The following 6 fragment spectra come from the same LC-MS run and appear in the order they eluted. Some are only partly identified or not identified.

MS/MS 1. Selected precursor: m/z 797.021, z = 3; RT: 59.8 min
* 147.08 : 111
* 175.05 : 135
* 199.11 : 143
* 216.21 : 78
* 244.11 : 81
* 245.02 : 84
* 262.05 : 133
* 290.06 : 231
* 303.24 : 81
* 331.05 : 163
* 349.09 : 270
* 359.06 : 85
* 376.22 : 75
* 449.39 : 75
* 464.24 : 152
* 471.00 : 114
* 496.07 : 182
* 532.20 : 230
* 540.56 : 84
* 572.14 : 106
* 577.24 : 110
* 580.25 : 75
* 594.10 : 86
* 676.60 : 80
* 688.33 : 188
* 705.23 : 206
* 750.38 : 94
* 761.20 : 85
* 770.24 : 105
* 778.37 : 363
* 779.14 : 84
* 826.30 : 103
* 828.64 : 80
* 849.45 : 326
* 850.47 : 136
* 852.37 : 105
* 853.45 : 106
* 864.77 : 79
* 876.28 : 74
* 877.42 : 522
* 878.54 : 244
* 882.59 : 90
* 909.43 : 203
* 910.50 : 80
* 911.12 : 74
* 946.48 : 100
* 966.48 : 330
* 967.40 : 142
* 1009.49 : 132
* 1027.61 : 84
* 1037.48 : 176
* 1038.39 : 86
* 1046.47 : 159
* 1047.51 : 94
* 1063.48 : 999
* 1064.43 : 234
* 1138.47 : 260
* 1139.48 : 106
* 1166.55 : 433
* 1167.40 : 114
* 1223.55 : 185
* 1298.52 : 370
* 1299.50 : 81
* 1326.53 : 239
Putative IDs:
1) C[Pyro-carbamidomethyl]VPRPGGAVC[Carbamidomethyl]EC[Carbamidomethyl]PGGFQLDSSR 65%
2) none of these 35%
Peak assignments:
* 147.08 : 111 (none)
* 175.05 : 135 (y1 or y3 2+)
* 199.11 : 143 (none)
* 216.21 : 78 (none)
* 244.11 : 81 (y2-H2O)
* 245.02 : 84 (none)
* 262.05 : 133 (y2)
* 290.06 : 231 (none)
* 303.24 : 81 (none)
* 331.05 : 163 (none)
* 349.09 : 270 (y3)
* 359.06 : 85 (none)
* 376.22 : 75 (none)
* 449.39 : 75 (none)
* 464.24 : 152 (y4)
* 471.00 : 114 (none)
* 496.07 : 182 (none)
* 532.20 : 230 (none)
* 540.56 : 84 (none)
* 572.14 : 106 (none)
* 577.24 : 110 (y5)
* 580.25 : 75 (none)
* 594.10 : 86 (none)
* 676.60 : 80 (y12 2+)
* 688.33 : 188 (y6-NH3)
* 705.23 : 206 (y6)
* 750.38 : 94 (a8)
* 761.20 : 85 (none)
* 770.24 : 105 (none)
* 778.37 : 363 (b8)
* 779.14 : 84 (none)
* 826.30 : 103 (none)
* 828.64 : 80 (none)
* 849.45 : 326 (a9)
* 850.47 : 136 (none)
* 852.37 : 105 (y7)
* 853.45 : 106 (none)
* 864.77 : 79 (none)
* 876.28 : 74 (none)
* 877.42 : 522 (b9)
* 878.54 : 244 (b9 isotope)
* 882.59 : 90 (none)
* 909.43 : 203 (y8)
* 910.50 : 80 (y8 isotope)
* 911.12 : 74 (none)
* 946.48 : 100 (none)
* 966.48 : 330 (y9)
* 967.40 : 142 (y9 isotope)
* 1009.49 : 132 (a10)
* 1027.61 : 84 (none)
* 1037.48 : 176 (b10)
* 1038.39 : 86 (b10 isotope)
* 1046.47 : 159 (y10-NH3)
* 1047.51 : 94 (y10-NH3 isotope)
* 1063.48 : 999 (y10)
* 1064.43 : 234 (none)
* 1138.47 : 260 (none)
* 1139.48 : 106 (none)
* 1166.55 : 433 (b11)
* 1167.40 : 114 (b11 isotope)
* 1223.55 : 185 (y11)
* 1298.52 : 370 (none)
* 1299.50 : 81 (none)
* 1326.53 : 239 (b12)

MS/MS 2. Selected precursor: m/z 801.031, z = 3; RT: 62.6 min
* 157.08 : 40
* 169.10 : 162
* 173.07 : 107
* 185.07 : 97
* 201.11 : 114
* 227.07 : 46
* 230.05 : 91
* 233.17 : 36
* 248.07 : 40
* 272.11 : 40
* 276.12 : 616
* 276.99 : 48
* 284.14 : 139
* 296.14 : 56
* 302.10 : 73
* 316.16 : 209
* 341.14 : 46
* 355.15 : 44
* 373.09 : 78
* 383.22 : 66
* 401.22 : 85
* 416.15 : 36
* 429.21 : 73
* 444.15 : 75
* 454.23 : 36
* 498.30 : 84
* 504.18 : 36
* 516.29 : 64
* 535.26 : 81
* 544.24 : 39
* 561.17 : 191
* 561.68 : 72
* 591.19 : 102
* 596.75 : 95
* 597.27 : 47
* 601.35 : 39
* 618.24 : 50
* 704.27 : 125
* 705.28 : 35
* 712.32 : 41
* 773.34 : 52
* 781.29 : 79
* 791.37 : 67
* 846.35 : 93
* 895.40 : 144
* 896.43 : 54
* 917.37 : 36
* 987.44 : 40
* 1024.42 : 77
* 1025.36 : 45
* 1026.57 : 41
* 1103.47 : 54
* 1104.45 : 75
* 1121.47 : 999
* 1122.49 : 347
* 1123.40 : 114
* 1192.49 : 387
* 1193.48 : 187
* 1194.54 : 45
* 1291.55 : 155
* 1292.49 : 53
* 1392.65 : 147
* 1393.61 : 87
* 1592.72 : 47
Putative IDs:
1) C[Carbamidomethyl]DPAFLSITVAPENYM[Carbamidomethyl]GSDTR 70%
2) none of these 30%
Peak assignments:
* 157.08 : 40 (y1-H2O)
* 169.10 : 162 (none)
* 173.07 : 107 (none)
* 185.07 : 97 (none)
* 201.11 : 114 (none)
* 227.07 : 46 (none)
* 230.05 : 91 (none)
* 233.17 : 36 (none)
* 248.07 : 40 (a2)
* 272.11 : 40 (none)
* 276.12 : 616 (y2)
* 276.99 : 48 (none)
* 284.14 : 139 (none)
* 296.14 : 56 (none)
* 302.10 : 73 (none)
* 316.16 : 209 (none)
* 341.14 : 46 (none)
* 355.15 : 44 (b3-H2O)
* 373.09 : 78 (b3)
* 383.22 : 66 (none)
* 401.22 : 85 (none)
* 416.15 : 36 (a4)
* 429.21 : 73 (none)
* 444.15 : 75 (b4)
* 454.23 : 36 (none)
* 498.30 : 84 (none)
* 504.18 : 36 (none)
* 516.29 : 64 (none)
* 535.26 : 81 (y5)
* 544.24 : 39 (none)
* 561.17 : 191 (none)
* 561.68 : 72 (none)
* 591.19 : 102 (b5)
* 596.75 : 95 (none)
* 597.27 : 47 (none)
* 601.35 : 39 (none)
* 618.24 : 50 (none)
* 704.27 : 125 (b6)
* 705.28 : 35 (none)
* 712.32 : 41 (none)
* 773.34 : 52 (b7-H2O)
* 781.29 : 79 (none)
* 791.37 : 67 (b7)
* 846.35 : 93 (none)
* 895.40 : 144 (none)
* 896.43 : 54 (none)
* 917.37 : 36 (none)
* 987.44 : 40 (b9-H2O)
* 1024.42 : 77 (none)
* 1025.36 : 45 (none)
* 1026.57 : 41 (none)
* 1103.47 : 54 (none)
* 1104.45 : 75 (b10)
* 1121.47 : 999 (y20 2+)
* 1122.49 : 347 (none)
* 1123.40 : 114 (none)
* 1192.49 : 387 (none)
* 1193.48 : 187 (none)
* 1194.54 : 45 (none)
* 1291.55 : 155 (none)
* 1292.49 : 53 (none)
* 1392.65 : 147 (none)
* 1393.61 : 87 (none)
* 1592.72 : 47 (y14-H2O)

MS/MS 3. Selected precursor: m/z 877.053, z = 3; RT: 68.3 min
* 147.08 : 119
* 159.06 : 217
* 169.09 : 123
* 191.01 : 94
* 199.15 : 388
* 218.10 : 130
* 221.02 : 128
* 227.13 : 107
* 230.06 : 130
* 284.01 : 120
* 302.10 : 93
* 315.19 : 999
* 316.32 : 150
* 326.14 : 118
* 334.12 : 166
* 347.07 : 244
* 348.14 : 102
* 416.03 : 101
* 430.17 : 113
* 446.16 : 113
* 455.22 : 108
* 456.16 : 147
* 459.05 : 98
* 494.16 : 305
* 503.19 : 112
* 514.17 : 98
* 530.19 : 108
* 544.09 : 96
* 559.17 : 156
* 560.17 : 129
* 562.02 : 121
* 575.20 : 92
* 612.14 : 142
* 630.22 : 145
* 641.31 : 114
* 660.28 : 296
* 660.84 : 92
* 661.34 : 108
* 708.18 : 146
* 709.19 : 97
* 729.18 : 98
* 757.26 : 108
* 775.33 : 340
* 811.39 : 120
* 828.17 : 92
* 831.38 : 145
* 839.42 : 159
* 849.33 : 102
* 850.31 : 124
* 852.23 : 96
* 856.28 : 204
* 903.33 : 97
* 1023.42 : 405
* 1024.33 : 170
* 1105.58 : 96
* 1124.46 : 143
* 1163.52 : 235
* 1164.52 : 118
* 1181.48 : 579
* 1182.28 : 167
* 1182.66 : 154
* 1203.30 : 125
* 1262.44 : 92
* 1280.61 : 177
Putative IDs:
1) LLNN[Deamidated]WDVC[Carbamidomethyl]ADM[Oxidation]VGTFTDTEDPAK 50%
2) LLN[Deamidated]NWDVC[Carbamidomethyl]ADM[Oxidation]VGTFTDTEDPAK 40%
Peak assignments (top candidate):
* 147.08 : 119 (y1)
* 159.06 : 217 (Imm-W)
* 169.09 : 123 (none)
* 191.01 : 94 (none)
* 199.15 : 388 (a2)
* 218.10 : 130 (y2)
* 221.02 : 128 (none)
* 227.13 : 107 (b2)
* 230.06 : 130 (none)
* 284.01 : 120 (none)
* 302.10 : 93 (none)
* 315.19 : 999 (y3)
* 316.32 : 150 (none)
* 326.14 : 118 (none)
* 334.12 : 166 (none)
* 347.07 : 244 (none)
* 348.14 : 102 (none)
* 416.03 : 101 (none)
* 430.17 : 113 (y4)
* 446.16 : 113 (none)
* 455.22 : 108 (none)
* 456.16 : 147 (b4)
* 459.05 : 98 (none)
* 494.16 : 305 (none)
* 503.19 : 112 (none)
* 514.17 : 98 (none)
* 530.19 : 108 (none)
* 544.09 : 96 (none)
* 559.17 : 156 (y5)
* 560.17 : 129 (none)
* 562.02 : 121 (none)
* 575.20 : 92 (none)
* 612.14 : 142 (none)
* 630.22 : 145 (none)
* 641.31 : 114 (none)
* 660.28 : 296 (y6)
* 660.84 : 92 (none)
* 661.34 : 108 (none)
* 708.18 : 146 (none)
* 709.19 : 97 (none)
* 729.18 : 98 (none)
* 757.26 : 108 (b6)
* 775.33 : 340 (y7)
* 811.39 : 120 (none)
* 828.17 : 92 (none)
* 831.38 : 145 (none)
* 839.42 : 159 (none)
* 849.33 : 102 (none)
* 850.31 : 124 (none)
* 852.23 : 96 (none)
* 856.28 : 204 (b7)
* 903.33 : 97 (none)
* 1023.42 : 405 (y9)
* 1024.33 : 170 (y9 isotope)
* 1105.58 : 96 (none)
* 1124.46 : 143 (y10)
* 1163.52 : 235 (y11-H2O)
* 1164.52 : 118 (y11-H2O isotope)
* 1181.48 : 579 (y11)
* 1182.28 : 167 (none)
* 1182.66 : 154 (none)
* 1203.30 : 125 (none)
* 1262.44 : 92 (none)
* 1280.61 : 177 (y12)

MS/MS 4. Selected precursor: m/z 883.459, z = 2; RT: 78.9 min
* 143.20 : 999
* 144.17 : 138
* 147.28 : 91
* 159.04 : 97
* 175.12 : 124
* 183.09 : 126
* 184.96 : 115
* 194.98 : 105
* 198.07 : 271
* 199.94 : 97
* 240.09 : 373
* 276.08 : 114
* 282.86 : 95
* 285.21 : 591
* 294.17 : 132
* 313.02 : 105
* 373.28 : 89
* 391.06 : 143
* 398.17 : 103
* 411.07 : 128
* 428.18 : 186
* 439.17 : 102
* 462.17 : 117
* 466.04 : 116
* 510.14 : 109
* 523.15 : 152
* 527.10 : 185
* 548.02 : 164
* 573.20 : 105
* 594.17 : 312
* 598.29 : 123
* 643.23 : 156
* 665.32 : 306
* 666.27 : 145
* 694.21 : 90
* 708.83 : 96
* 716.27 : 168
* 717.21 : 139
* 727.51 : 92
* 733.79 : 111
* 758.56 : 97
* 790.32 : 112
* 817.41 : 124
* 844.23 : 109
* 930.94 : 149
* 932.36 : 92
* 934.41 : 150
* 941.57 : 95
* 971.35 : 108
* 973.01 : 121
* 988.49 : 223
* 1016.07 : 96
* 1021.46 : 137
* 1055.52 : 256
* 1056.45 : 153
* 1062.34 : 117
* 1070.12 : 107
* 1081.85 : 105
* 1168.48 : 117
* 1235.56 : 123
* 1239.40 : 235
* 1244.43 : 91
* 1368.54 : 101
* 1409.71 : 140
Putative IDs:
1) [Carbamidomethyl]-LNLEAINYLAAGGDFK 70%
2) none of these 30%
Peak assignments:
* 143.20 : 999 (a1)
* 144.17 : 138 (none)
* 147.28 : 91 (y1)
* 159.04 : 97 (none)
* 175.12 : 124 (none)
* 183.09 : 126 (none)
* 184.96 : 115 (none)
* 194.98 : 105 (none)
* 198.07 : 271 (none)
* 199.94 : 97 (none)
* 240.09 : 373 (none)
* 276.08 : 114 (y2-H2O)
* 282.86 : 95 (none)
* 285.21 : 591 (b2)
* 294.17 : 132 (y2)
* 313.02 : 105 (none)
* 373.28 : 89 (none)
* 391.06 : 143 (none)
* 398.17 : 103 (b3)
* 411.07 : 128 (none)
* 428.18 : 186 (none)
* 439.17 : 102 (none)
* 462.17 : 117 (none)
* 466.04 : 116 (y4)
* 510.14 : 109 (b4-NH3)
* 523.15 : 152 (y5)
* 527.10 : 185 (b4)
* 548.02 : 164 (none)
* 573.20 : 105 (none)
* 594.17 : 312 (y6)
* 598.29 : 123 (b5)
* 643.23 : 156 (none)
* 665.32 : 306 (y7)
* 666.27 : 145 (y7 isotope)
* 694.21 : 90 (none)
* 708.83 : 96 (none)
* 716.27 : 168 (none)
* 717.21 : 139 (none)
* 727.51 : 92 (none)
* 733.79 : 111 (none)
* 758.56 : 97 (none)
* 790.32 : 112 (none)
* 817.41 : 124 (none)
* 844.23 : 109 (none)
* 930.94 : 149 (none)
* 932.36 : 92 (none)
* 934.41 : 150 (none)
* 941.57 : 95 (y9)
* 971.35 : 108 (none)
* 973.01 : 121 (none)
* 988.49 : 223 (b8)
* 1016.07 : 96 (none)
* 1021.46 : 137 (none)
* 1055.52 : 256 (y10)
* 1056.45 : 153 (y10 isotope)
* 1062.34 : 117 (none)
* 1070.12 : 107 (none)
* 1081.85 : 105 (none)
* 1168.48 : 117 (y11)
* 1235.56 : 123 (none)
* 1239.40 : 235 (y12)
* 1244.43 : 91 (none)
* 1368.54 : 101 (y13)
* 1409.71 : 140 (none)

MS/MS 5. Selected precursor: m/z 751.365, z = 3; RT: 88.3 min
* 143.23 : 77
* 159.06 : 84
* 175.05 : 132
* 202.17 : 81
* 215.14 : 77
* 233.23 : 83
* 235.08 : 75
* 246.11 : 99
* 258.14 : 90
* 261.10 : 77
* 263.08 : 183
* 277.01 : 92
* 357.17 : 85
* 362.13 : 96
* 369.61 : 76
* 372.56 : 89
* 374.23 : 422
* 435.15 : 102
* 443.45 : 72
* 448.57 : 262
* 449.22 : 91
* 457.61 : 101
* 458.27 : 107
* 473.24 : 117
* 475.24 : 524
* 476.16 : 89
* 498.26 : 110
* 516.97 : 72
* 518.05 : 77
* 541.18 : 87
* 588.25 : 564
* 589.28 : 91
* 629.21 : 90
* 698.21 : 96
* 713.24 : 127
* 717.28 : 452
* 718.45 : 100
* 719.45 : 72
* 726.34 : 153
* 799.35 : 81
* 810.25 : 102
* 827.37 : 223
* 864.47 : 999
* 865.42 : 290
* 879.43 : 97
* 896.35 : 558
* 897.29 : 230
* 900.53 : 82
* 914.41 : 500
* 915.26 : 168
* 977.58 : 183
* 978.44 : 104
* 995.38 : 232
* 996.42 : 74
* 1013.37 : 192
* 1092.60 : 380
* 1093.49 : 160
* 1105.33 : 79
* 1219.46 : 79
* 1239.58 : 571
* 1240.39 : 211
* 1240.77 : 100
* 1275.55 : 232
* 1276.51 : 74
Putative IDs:
1) IPE[Carbamidomethyl]SGGDNSVFDIFELTGAAR 20%
2) IPESGGD[Carbamidomethyl]NSVFDIFELTGAAR 20%
3) [Carbamidomethyl]-IPESGGDNSVFDIFELTGAAR 5%
4) [Carbamidomethyl]-LPESGGDNSVFDIFELTGAAR 5%
5) none of these 50%
Peak assignments (top candidate):
* 143.23 : 77 (none)
* 159.06 : 84 (y3 2+)
* 175.05 : 132 (y1)
* 202.17 : 81 (none)
* 215.14 : 77 (none)
* 233.23 : 83 (none)
* 235.08 : 75 (none)
* 246.11 : 99 (y2)
* 258.14 : 90 (none)
* 261.10 : 77 (none)
* 263.08 : 183 (none)
* 277.01 : 92 (none)
* 357.17 : 85 (y4-NH3 or b7 2+)
* 362.13 : 96 (none)
* 369.61 : 76 (none)
* 372.56 : 89 (none)
* 374.23 : 422 (y4)
* 435.15 : 102 (none)
* 443.45 : 72 (none)
* 448.57 : 262 (none)
* 449.22 : 91 (none)
* 457.61 : 101 (none)
* 458.27 : 107 (y5-NH3)
* 473.24 : 117 (none)
* 475.24 : 524 (y5)
* 476.16 : 89 (y5 isotope)
* 498.26 : 110 (b10-H2O 2+)
* 516.97 : 72 (none)
* 518.05 : 77 (none)
* 541.18 : 87 (b5)
* 588.25 : 564 (y6)
* 589.28 : 91 (y6 isotope)
* 629.21 : 90 (none)
* 698.21 : 96 (none)
* 713.24 : 127 (b7 or y13 2+)
* 717.28 : 452 (y7)
* 718.45 : 100 (y7 isotope)
* 719.45 : 72 (none)
* 726.34 : 153 (none)
* 799.35 : 81 (a8)
* 810.25 : 102 (b8-NH3)
* 827.37 : 223 (b8)
* 864.47 : 999 (y8)
* 865.42 : 290 (y8 isotope)
* 879.43 : 97 (none)
* 896.35 : 558 (b9-H2O)
* 897.29 : 230 (b9-H2O isotope)
* 900.53 : 82 (none)
* 914.41 : 500 (b9)
* 915.26 : 168 (b9 isotope)
* 977.58 : 183 (y9)
* 978.44 : 104 (y9 isotope)
* 995.38 : 232 (none)
* 996.42 : 74 (none)
* 1013.37 : 192 (b10)
* 1092.60 : 380 (y10)
* 1093.49 : 160 (y10 isotope)
* 1105.33 : 79 (none)
* 1219.46 : 79 (none)
* 1239.58 : 571 (y11)
* 1240.39 : 211 (y11 isotope)
* 1240.77 : 100 (none)
* 1275.55 : 232 (b12)
* 1276.51 : 74 (b12 isotope)

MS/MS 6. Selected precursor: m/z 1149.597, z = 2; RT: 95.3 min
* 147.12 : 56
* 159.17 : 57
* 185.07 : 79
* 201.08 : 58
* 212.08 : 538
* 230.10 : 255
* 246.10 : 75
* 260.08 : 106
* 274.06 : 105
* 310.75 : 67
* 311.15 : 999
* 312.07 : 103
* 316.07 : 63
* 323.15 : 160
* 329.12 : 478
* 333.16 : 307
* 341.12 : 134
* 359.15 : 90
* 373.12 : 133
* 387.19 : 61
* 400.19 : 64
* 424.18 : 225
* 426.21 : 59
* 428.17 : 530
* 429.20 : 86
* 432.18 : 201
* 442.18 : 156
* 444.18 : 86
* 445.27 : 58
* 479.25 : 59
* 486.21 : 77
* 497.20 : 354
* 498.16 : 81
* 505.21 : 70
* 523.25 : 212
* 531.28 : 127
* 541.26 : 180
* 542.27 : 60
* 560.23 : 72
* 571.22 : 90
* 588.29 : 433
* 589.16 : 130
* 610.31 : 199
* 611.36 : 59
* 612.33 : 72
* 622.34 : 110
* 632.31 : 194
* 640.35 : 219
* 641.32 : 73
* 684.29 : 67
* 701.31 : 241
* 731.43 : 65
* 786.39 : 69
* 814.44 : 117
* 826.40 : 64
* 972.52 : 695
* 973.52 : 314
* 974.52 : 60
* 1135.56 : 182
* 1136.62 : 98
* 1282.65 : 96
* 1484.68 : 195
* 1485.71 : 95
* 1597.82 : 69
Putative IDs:
1) [Carbamidomethyl]-ATVVC[Carbamidomethyl]LISDFYPGSVTVVWK 75%
2) none of these 25%
Peak assignments:
* 147.12 : 56 (y1)
* 159.17 : 57 (Imm-W)
* 185.07 : 79 (none)
* 201.08 : 58 (none)
* 212.08 : 538 (b2-H2O)
* 230.10 : 255 (b2)
* 246.10 : 75 (none)
* 260.08 : 106 (none)
* 274.06 : 105 (none)
* 310.75 : 67 (none)
* 311.15 : 999 (b3-H2O)
* 312.07 : 103 (none)
* 316.07 : 63 (y2-NH3)
* 323.15 : 160 (none)
* 329.12 : 478 (b3)
* 333.16 : 307 (y2)
* 341.12 : 134 (none)
* 359.15 : 90 (none)
* 373.12 : 133 (none)
* 387.19 : 61 (none)
* 400.19 : 64 (a4)
* 424.18 : 225 (none)
* 426.21 : 59 (none)
* 428.17 : 530 (b4)
* 429.20 : 86 (b4 isotope)
* 432.18 : 201 (y3)
* 442.18 : 156 (none)
* 444.18 : 86 (none)
* 445.27 : 58 (none)
* 479.25 : 59 (none)
* 486.21 : 77 (none)
* 497.20 : 354 (none)
* 498.16 : 81 (none)
* 505.21 : 70 (none)
* 523.25 : 212 (none)
* 531.28 : 127 (y4)
* 541.26 : 180 (none)
* 542.27 : 60 (none)
* 560.23 : 72 (a5)
* 571.22 : 90 (b5-NH3)
* 588.29 : 433 (b5)
* 589.16 : 130 (b5 isotope)
* 610.31 : 199 (none)
* 611.36 : 59 (none)
* 612.33 : 72 (none)
* 622.34 : 110 (none)
* 632.31 : 194 (y5)
* 640.35 : 219 (none)
* 641.32 : 73 (none)
* 684.29 : 67 (b6-NH3)
* 701.31 : 241 (b6)
* 731.43 : 65 (y6)
* 786.39 : 69 (a7)
* 814.44 : 117 (b7)
* 826.40 : 64 (none)
* 972.52 : 695 (y9)
* 973.52 : 314 (y9 isotope)
* 974.52 : 60 (none)
* 1135.56 : 182 (y10)
* 1136.62 : 98 (y10 isotope)
* 1282.65 : 96 (y11)
* 1484.68 : 195 (y13)
* 1485.71 : 95 (y13 isotope)
* 1597.82 : 69 (y14)

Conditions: Proteins were cut into peptides with trypsin. Fragmented by HCD. Low-resolution MS/MS; allow 0.5 m/z on fragment masses.